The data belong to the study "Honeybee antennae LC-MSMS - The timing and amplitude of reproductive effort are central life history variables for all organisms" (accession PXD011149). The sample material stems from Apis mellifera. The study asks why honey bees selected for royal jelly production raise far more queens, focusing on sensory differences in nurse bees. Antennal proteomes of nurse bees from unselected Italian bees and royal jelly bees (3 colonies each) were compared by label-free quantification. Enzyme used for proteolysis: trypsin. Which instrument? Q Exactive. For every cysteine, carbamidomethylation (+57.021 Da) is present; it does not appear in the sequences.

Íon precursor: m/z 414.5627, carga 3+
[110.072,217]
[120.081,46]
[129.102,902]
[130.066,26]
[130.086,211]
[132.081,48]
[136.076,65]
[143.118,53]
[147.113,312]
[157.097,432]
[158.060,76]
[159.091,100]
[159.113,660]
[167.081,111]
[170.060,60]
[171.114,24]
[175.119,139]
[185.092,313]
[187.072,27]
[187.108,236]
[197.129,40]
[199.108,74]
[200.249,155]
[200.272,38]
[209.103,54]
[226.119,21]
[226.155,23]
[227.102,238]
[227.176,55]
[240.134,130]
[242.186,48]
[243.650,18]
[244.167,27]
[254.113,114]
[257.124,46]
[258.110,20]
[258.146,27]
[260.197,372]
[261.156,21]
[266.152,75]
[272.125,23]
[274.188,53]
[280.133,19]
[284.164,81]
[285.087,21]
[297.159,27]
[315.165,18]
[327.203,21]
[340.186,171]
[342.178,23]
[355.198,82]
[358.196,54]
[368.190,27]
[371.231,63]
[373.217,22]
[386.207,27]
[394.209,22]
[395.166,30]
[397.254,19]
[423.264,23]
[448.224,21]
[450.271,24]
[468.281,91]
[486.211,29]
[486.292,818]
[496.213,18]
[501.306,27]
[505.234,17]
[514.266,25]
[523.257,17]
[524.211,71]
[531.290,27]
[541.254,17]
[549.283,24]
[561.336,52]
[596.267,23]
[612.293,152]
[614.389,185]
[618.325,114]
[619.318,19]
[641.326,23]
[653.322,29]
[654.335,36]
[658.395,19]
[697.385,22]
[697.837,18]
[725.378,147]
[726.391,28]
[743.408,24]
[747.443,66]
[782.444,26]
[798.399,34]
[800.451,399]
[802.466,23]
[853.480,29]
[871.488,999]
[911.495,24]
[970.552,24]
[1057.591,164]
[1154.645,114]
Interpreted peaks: 147.113 -> y_1 +K | 260.197 -> y_2 +L | 486.292 -> y_4 +PE | 243.650 -> y_4²⁺ | 614.389 -> y_5 +K | 800.451 -> y_7 +GE | 871.488 -> y_8 +A | 970.552 -> y_9 +V | 1057.591 -> y_10 +S | 1154.645 -> y_11 +P | 185.092 -> b_2 +SP | 272.125 -> b_3 +S | 129.102 -> y_1-H2O | 130.086 -> y_1-NH3 | 242.186 -> y_2-H2O | 371.231 -> y_3-H2O | 468.281 -> y_4-H2O | 782.444 -> y_7-H2O | 853.480 -> y_8-H2O | 167.081 -> b_2-H2O | 254.113 -> b_3-H2O | 157.097 -> a_2 | 143.118 -> int VA-CO | 159.113 -> int SV-CO | 171.114 -> int VA | 187.072 -> int GE | 187.108 -> int SV | 199.108 -> int PE-CO | 226.155 -> int KP | 227.102 -> int PE | 240.134 -> int EK-H2O | 258.110 -> int AGE | 258.146 -> int EK | 315.165 -> int GEK | 340.186 -> int PEL | 355.198 -> int EKP
Putative IDs:
1. SPSVAGEKPELK (99%)
Formula: C54H92N14O19 | Calculated mass: 1240.6663 Da | Share of listed intensity explained: 72% | Protein: Microtubule-associated protein futsch (LOC725131, A0A7M7SP15) | Protein's organism: Apis mellifera | Measured neutral mass: 1240.666 Da